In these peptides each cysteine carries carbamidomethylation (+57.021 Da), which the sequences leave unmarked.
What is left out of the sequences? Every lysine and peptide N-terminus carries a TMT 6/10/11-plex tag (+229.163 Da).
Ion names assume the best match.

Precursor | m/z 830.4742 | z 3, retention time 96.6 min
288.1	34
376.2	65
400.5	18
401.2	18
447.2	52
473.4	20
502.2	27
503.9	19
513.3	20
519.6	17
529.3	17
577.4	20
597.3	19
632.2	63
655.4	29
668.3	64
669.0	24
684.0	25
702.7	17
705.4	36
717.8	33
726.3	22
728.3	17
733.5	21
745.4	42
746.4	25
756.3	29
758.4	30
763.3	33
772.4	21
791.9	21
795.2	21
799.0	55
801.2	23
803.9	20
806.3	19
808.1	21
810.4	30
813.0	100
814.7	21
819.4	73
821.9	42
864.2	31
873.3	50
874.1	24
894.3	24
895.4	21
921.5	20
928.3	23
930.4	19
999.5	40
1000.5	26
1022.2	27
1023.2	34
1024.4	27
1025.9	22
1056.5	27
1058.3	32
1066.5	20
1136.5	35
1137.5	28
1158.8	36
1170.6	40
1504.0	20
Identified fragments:
m/z 288.1: y2
m/z 401.2: y3
m/z 502.2: y4
m/z 763.3: y6
m/z 894.3: y7
m/z 1136.5: y9
m/z 669.0: y11²⁺
m/z 717.8: y12²⁺
m/z 795.2: y14²⁺
m/z 513.3: b3
m/z 655.4: b5
m/z 756.3: b6
m/z 999.5: b9
m/z 1056.5: b10
m/z 577.4: b11²⁺
m/z 799.0: b15²⁺
m/z 864.2: b16²⁺
m/z 668.3: b13-H2O²⁺
m/z 728.3: a6
m/z 1000.5: b9+i
m/z 1137.5: y9+i
Ranking: {"AVIAATGSVGPTVLEMFNTLLR": "99%"}
Modifications: only the fixed ones
Elemental formula: C109[13C]4H190N27[15N]O32S
Calculated monoisotopic mass: 2488.3926 Da
Mass error: +3.3 ppm
Share of listed intensity explained: 33%
Cleavages seen: 13 of 21
Protein: Protein EFR3 homolog B (EFR3B, Q9Y2G0)
Protein's organism: Homo sapiens
Cleavage: one end was not made by the enzyme
Order not shown by the fragments: A1-I3, G7-S8, T12-V13, L14-E15, F17-N18, L21-R22

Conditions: organism=Homo sapiens. Experimental condition: material: cells (streptavidin-enriched proximity-labeled proteins); genotype: doxycycline-inducible AT1R-APEX overexpression; extract: biotin-streptavidin enrichment; method: TMT multiplexed labeling, Orbitrap. The digestion used trypsin. The fragments were produced by CID. Fragments were measured at unit resolution, so match them within 0.5 m/z.